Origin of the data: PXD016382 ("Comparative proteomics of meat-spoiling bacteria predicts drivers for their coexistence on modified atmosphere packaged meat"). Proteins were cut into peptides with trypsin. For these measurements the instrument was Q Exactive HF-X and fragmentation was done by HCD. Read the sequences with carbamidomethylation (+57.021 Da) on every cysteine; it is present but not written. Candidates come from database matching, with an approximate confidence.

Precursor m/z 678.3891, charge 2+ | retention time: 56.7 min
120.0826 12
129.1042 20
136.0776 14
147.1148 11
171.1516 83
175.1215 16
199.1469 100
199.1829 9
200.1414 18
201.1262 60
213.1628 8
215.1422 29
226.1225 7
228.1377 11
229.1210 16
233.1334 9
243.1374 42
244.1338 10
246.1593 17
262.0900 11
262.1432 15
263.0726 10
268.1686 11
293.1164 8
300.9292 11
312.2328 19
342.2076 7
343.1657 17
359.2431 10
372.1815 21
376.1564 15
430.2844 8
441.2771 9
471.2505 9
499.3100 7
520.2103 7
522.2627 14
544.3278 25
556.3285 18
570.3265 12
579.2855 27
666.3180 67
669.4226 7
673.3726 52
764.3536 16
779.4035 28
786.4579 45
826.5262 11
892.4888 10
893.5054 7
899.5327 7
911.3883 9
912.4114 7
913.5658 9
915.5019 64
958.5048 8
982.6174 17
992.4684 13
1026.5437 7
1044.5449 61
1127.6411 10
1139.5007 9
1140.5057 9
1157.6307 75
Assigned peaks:
a2 171.15
y1 175.12
b2 199.15
int VL 213.16
int LE-CO 215.14
int LE 243.14
y2 246.16
b3 312.23
int VLE 342.21
y3 359.24
int LEE 372.18
y4 430.28
b4 441.28
int VLEE 471.25
y5 544.33
b5 570.33
y6 673.37
y7 786.46
y8 915.50
y9-H2O 1026.54
y9 1044.54
y10 1157.63
Putative peptide: VVLEEIENAIAR
Probability correct: 0.99
Modified residues: none
Elemental formula: C59H102N16O20
Matched intensity: 54%
Protein match: DUF3006 domain-containing protein (CKN69_08100, A0A2R7ZZB7)
Residues: 3-14
Measured neutral mass: 1354.764 Da
Order not shown by the fragments: none